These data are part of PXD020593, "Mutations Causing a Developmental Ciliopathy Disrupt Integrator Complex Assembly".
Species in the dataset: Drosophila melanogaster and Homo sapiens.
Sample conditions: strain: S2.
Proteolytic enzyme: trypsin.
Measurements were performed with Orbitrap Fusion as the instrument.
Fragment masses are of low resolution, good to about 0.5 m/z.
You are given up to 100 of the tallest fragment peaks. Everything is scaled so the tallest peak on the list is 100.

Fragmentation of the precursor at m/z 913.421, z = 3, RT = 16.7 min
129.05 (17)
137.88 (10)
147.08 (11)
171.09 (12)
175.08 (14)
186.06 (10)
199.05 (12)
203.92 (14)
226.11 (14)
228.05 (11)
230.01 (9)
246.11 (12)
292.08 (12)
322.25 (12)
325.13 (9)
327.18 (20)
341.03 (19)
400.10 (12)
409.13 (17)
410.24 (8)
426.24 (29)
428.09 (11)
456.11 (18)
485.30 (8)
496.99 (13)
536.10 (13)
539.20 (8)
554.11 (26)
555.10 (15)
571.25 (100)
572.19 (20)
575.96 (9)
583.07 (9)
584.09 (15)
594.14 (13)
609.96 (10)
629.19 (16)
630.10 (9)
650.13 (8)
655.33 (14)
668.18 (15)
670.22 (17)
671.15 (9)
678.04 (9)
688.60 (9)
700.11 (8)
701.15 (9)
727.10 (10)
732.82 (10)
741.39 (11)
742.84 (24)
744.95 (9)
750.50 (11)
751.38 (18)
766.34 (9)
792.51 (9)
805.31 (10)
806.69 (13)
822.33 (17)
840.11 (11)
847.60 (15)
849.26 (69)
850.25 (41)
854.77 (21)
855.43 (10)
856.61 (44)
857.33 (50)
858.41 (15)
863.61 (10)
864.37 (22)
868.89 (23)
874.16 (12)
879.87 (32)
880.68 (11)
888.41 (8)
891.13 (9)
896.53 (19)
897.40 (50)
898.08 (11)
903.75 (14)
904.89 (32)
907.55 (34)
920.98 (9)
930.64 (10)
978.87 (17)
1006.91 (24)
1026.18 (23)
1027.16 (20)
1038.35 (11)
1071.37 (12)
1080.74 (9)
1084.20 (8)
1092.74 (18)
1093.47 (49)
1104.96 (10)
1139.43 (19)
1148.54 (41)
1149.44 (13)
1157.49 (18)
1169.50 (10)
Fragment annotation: a2 (171.09); y1 (175.08); b2 (199.05); y2 (246.11); b3 or y3-H2O (327.18); b4 (426.24); y5 (571.25); y5 isotope (572.19); y6 (670.22); y6 isotope (671.15); b14++ (741.39); y8 (855.43); y16++ (857.33); y25+++ (879.87); prec-H2O+++ (907.55); y17++ (920.98); y19++ (1006.91); y10 (1071.37); y21++ (1093.47)
Candidates, best first: {"TPQVQGDGDQPDQDADTDGKVPEVAR": 0.99}
Chemical formula: C111H176N34O47 | Calculated monoisotopic mass: 2737.2427 Da | Explained intensity: 28% | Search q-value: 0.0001 | Source protein: LP01149p (Dmel\CG12237, Q9VWF0) | Measured neutral mass: 2737.241 Da | Order not fixed by the main ion series: Q3-V4, G6-D7, G8-D9, P11-D14, A15-D16, T17-D18, G19-K20, P22-V24